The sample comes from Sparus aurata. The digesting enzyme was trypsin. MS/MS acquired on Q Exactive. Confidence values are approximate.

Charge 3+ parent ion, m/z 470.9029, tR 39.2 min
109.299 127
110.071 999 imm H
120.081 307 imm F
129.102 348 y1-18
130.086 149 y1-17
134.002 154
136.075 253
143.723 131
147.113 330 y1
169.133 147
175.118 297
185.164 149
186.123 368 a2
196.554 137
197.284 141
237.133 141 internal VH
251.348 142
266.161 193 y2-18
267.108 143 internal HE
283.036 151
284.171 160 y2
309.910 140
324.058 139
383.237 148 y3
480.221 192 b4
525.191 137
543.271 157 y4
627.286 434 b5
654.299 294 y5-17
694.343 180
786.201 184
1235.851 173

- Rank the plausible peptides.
  1. NVHEFLQC(cam)VHK (prob. 0.99)

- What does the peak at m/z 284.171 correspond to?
  m/z 284.171 is y2: the last 2 residues (HK), charge 1+.

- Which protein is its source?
  Carnitine O-palmitoyltransferase 2, mitochondrial (CPT2, A0A671UYL3), residues 642 to 652.

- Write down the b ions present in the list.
  b4 and b5.

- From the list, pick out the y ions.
  y1, y2, y3 and y4.